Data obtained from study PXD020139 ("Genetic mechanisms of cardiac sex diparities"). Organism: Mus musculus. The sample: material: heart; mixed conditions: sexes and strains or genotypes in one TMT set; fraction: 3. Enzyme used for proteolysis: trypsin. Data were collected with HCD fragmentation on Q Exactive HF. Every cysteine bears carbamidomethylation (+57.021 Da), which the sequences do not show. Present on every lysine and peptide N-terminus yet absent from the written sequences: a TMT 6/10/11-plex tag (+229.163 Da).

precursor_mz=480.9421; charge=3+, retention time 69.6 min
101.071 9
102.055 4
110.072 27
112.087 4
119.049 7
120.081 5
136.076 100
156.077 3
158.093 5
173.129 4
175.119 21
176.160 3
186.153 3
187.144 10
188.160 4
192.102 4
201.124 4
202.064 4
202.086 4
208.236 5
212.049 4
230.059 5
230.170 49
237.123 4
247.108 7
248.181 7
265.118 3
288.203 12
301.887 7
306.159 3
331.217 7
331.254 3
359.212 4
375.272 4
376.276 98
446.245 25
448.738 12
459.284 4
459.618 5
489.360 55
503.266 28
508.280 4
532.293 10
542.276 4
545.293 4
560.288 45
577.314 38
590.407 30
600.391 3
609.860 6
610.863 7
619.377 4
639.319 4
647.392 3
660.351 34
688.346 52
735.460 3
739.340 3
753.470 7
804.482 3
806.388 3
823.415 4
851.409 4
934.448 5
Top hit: TDGGQYTLK
Confidence in the match: confident, 99%
PTMs: only the fixed ones
Elemental formula: C58[13C]8H107N13[15N]2O20
Monoisotopic mass: 1439.8026 Da
Precursor error: +1.3 ppm
Intensity explained: 68%
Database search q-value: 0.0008
Source protein: Titin (Ttn, A2ASS6)
Position in protein: 26563-26571
Protein's organism: Mus musculus
Assigned peaks:
101.07 → Q immonium
136.08 → Y immonium
230.17 → whole tag
237.12 → internal YT-CO
247.11 → internal YT-H2O
265.12 → internal YT
331.22 → b1
376.28 → y1
446.25 → b2
489.36 → y2
503.27 → b3
532.29 → a4
542.28 → b4-H2O
560.29 → b4
590.41 → y3
660.35 → a5
688.35 → b5
735.46 → y4-H2O
753.47 → y4
823.42 → a6
851.41 → b6
934.45 → b7-H2O